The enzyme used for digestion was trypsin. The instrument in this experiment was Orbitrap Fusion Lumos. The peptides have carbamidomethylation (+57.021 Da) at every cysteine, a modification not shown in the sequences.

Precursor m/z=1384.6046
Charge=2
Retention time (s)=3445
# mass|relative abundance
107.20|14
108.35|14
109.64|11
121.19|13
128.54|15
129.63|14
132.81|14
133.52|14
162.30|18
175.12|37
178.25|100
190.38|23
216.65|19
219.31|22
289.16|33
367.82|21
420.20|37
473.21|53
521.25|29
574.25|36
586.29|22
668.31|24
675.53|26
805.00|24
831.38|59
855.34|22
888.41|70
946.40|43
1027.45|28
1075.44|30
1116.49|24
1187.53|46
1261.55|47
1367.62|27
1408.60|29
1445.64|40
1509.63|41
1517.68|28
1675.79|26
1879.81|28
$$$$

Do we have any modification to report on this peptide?
Yes, it is modified: oxidation on M4.

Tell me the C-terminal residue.
Arginine, written R.

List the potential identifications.
- QTIM[+15.9949]TSNLNNAATMSVEDYFTMNR	probable

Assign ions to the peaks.
175.12 (y1), 289.16 (y2), 420.20 (y3), 473.21 (b4-NH3), 521.25 (y4), 574.25 (b5-NH3), 668.31 (y5), 831.38 (y6), 888.41 (b8-NH3), 946.40 (y7), 1075.44 (y8), 1116.49 (b10-NH3), 1187.53 (b11-NH3), 1261.55 (y10), 1675.79 (b16-H2O)

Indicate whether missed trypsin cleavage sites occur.
The peptide contains none.

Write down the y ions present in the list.
y1, y2, y3, y4, y5, y6, y7, y8 and y10.

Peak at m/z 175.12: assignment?
The m/z 175.12 peak is y1, meaning the last residue (R), charge 1+.